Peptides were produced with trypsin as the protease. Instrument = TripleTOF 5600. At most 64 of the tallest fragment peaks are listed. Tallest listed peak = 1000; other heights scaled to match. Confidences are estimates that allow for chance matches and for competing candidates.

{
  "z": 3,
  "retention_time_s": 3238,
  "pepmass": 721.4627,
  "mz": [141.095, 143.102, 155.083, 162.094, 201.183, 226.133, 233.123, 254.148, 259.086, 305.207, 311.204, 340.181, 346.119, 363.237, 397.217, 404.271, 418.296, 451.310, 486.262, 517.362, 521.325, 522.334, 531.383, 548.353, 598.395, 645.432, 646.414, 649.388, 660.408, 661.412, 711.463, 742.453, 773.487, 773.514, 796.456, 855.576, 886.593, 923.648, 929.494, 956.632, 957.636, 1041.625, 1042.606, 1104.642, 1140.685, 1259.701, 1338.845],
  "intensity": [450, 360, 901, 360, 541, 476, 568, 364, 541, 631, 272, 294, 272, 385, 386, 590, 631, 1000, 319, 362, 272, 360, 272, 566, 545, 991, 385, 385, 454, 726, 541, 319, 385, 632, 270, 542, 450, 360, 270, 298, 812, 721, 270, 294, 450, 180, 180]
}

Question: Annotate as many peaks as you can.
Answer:
m/z 451.310: y1 +K[+304.2054]
m/z 598.395: y2 +F
m/z 711.463: y3 +I
m/z 517.362: b2 +[+304.2054]-VL
m/z 645.432: b3 +Q
m/z 855.576: b5 +PL
m/z 1041.625: b7 +EG
m/z 1140.685: b8 +V
m/z 1338.845: b10 +VV
m/z 404.271: y4-17^2

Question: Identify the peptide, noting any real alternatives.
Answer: [+304.2054]-VLQPLEGVVVIIFK[+304.2054], probability 0.98